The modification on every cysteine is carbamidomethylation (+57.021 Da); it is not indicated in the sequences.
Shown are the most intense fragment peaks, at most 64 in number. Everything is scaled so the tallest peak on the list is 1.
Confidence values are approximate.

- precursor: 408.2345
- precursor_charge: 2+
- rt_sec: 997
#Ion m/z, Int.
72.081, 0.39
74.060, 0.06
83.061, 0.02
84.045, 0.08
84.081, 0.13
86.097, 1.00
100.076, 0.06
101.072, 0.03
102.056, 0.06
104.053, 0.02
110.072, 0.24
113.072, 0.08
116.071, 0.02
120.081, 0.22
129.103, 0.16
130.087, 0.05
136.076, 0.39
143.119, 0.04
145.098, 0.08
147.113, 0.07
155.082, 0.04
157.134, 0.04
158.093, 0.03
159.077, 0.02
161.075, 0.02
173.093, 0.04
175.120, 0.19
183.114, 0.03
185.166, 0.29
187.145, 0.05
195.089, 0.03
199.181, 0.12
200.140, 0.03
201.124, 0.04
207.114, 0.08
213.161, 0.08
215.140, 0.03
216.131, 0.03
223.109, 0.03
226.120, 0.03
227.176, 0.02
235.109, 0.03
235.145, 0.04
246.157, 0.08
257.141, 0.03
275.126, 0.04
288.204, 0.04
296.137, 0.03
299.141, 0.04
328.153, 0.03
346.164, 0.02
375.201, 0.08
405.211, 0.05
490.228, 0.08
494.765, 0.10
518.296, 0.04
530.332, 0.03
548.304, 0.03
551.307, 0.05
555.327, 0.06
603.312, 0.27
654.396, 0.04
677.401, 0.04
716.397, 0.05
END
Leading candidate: VLLDEAR, probability 98%
Mods: none; Chemical formula: C35H62N10O12; Calculated mass: 814.4549 Da; Share of listed intensity explained: 49%; Backbone bonds with an ion: 6 of 6; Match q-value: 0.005; Neutral mass: 814.454 Da
What each peak is: 86.097 Imm-L/I; 72.081 Imm-V; 185.166 a2; 603.312 y5; 175.120 y1; 199.181 internal LL-CO; 490.228 y4; 84.045 Imm-E-H2O; 246.157 y2; 375.201 y3; 213.161 b2; 102.056 Imm-E; 716.397 y6; 158.093 y1-NH3; 227.176 internal LL

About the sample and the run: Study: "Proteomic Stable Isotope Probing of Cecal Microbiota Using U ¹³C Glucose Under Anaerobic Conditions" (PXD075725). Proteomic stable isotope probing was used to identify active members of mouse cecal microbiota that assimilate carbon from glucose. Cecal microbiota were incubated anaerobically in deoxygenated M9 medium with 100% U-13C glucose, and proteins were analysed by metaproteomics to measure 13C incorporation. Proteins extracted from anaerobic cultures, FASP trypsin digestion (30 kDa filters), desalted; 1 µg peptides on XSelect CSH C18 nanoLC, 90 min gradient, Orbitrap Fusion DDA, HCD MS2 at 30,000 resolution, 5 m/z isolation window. Experimental condition: organism: mouse cecal microbiota; treatment: 100% U-13C glucose labelling; medium: deoxygenated M9 medium with 0.3 g/L sodium thioglycolate; setting: anaerobic incubation. The protease here was trypsin. The measurements used Orbitrap Fusion Lumos as the mass spectrometer and HCD for fragmentation.